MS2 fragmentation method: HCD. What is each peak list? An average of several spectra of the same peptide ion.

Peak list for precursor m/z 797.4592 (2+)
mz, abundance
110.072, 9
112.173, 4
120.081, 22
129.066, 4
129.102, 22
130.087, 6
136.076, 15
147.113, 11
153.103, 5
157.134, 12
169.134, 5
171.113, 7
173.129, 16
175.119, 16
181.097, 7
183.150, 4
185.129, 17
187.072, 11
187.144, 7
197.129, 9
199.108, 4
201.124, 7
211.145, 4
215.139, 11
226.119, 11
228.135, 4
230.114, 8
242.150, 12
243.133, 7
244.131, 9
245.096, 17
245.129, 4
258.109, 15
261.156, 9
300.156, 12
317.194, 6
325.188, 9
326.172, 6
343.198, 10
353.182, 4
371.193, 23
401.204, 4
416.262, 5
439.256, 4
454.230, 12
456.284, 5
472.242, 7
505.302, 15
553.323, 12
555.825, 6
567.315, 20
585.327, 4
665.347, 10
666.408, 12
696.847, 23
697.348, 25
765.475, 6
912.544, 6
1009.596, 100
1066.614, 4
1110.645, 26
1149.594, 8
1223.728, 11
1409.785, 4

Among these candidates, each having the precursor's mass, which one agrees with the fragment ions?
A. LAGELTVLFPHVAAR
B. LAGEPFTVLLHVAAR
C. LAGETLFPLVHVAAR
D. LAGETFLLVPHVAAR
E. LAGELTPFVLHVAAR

E

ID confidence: 0.99
Annotation: imm H (110.07), imm F (120.08), int AG (129.07), a2+ (157.13), int VA (171.11), y1+ (175.12), int TP-H2O (181.10), b2+ (185.13), int GE (187.07), int LT-CO (187.14), int LT-H2O (197.13), int TP (199.11), int LT (215.14), b3+ (242.15), int EL (243.13), int PF (245.13), int AGE (258.11), int GEL (300.16), y3+ (317.19), a4+ (343.20), b4-H2O+ (353.18), b4+ (371.19), int GELT (401.20), y4+ (416.26), y9++ (505.30), y5+ (553.32), y10++ (555.83), b6-H2O+ (567.32), b6+ (585.33), y6+ (666.41), y7+ (765.48), y8+ (912.54), y9+ (1009.60), y10+ (1110.65), y11+ (1223.73), y13+ (1409.79)